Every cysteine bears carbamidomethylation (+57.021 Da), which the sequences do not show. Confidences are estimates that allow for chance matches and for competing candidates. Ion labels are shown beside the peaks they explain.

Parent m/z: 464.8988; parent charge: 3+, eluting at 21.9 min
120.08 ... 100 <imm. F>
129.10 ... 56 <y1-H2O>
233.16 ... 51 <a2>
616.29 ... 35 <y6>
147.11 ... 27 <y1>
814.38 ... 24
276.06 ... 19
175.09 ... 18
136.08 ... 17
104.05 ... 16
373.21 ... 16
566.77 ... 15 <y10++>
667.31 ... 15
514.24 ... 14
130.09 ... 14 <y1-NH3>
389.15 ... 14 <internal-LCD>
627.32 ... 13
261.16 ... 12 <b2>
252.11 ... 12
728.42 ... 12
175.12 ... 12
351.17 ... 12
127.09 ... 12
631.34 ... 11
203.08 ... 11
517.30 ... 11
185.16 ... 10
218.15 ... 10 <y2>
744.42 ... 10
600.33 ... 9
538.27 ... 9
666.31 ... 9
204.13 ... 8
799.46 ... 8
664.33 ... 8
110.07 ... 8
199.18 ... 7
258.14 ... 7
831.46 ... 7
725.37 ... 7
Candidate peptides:
- FLCDLKPGDEAK	80%

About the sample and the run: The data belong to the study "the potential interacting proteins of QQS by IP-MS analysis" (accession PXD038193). The sample derives from Arabidopsis thaliana. The proteins were cleaved with trypsin. Recorded with HCD fragmentation (instrument: LTQ).